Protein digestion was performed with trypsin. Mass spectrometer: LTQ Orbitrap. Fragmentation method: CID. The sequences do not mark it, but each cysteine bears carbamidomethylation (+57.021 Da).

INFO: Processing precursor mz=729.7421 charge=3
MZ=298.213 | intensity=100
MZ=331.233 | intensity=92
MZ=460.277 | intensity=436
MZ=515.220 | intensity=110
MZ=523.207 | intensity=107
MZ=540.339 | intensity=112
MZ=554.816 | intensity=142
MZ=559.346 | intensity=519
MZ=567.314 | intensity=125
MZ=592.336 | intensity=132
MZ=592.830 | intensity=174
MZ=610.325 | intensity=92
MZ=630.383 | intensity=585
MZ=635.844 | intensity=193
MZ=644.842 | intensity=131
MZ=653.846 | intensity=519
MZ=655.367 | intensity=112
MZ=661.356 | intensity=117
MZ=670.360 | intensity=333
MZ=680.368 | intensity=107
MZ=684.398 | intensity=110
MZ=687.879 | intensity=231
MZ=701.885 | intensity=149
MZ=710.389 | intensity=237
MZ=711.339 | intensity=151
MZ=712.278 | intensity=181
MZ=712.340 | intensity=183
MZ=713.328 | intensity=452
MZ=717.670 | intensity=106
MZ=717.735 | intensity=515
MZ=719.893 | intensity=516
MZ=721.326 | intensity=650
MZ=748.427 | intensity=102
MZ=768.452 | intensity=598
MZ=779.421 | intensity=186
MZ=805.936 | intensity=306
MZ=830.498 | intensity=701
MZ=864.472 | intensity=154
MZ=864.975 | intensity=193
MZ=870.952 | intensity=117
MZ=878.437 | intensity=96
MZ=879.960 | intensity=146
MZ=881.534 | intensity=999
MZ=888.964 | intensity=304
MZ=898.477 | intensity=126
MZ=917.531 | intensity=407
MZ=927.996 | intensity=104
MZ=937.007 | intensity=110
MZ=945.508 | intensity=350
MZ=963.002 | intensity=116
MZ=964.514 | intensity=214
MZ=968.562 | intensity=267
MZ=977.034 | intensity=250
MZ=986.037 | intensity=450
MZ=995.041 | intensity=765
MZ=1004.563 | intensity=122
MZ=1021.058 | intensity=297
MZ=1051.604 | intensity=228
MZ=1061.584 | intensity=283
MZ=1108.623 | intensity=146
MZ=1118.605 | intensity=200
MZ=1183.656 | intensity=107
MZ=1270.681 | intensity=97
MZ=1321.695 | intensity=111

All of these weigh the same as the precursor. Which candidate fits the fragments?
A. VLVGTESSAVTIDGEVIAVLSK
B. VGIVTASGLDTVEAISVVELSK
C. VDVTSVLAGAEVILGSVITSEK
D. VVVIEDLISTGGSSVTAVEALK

Candidate D, VVVIEDLISTGGSSVTAVEALK.

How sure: near certain, 99%
Fragment assignments:
- 331.233: y3
- 460.277: y4
- 559.346: y5
- 630.383: y6
- 830.498: y8
- 917.531: y9
- 1004.563: y10
- 1061.584: y11
- 1118.605: y12
- 610.325: y13^2
- 653.846: y14^2
- 710.389: y15^2
- 888.964: y18^2
- 945.508: y19^2
- 995.041: y20^2
- 298.213: b3
- 540.339: b5
- 655.367: b6
- 768.452: b7
- 881.534: b8
- 968.562: b9
- 1183.656: b12
- 1270.681: b13
- 644.842: y14-H2O^2
- 879.960: y18-H2O^2
- 986.037: y20-H2O^2
- 1051.604: b10-H2O
- 1108.623: b11-H2O